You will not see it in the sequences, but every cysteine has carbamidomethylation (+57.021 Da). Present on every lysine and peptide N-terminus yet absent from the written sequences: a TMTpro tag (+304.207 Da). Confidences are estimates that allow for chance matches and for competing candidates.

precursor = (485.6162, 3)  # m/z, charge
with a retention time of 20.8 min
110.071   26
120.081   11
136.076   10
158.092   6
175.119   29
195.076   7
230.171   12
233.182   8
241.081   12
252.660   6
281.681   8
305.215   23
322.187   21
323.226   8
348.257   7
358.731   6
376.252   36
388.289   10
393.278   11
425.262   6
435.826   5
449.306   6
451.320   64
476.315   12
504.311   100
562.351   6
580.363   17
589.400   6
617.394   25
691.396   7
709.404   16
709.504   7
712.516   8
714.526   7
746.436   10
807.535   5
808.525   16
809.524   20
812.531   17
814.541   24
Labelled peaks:
* 451.320 = y1
* 580.363 = y2
* 709.404 = y3
* 376.252 = b1
* 504.311 = b2
* 617.394 = b3
* 746.436 = b4
* 562.351 = y2-H2O
* 281.681 = y2-H2O^2
* 691.396 = y3-H2O
* 348.257 = a1
* 476.315 = a2
* 589.400 = a3
* 305.215 = tag ion
Proposed sequence: AQIEEEK
Conf.: 50%
Lower-ranked matches: AQLEEEK (prob. 45%)
The sequence fits with Ile and with Leu.
Precursor neutral mass: 1453.827 Da

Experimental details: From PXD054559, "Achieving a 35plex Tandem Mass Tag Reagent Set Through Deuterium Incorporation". Sample organism: Homo sapiens. The sample: material: cells. Digestion protease: trypsin. MS/MS fragmentation: HCD.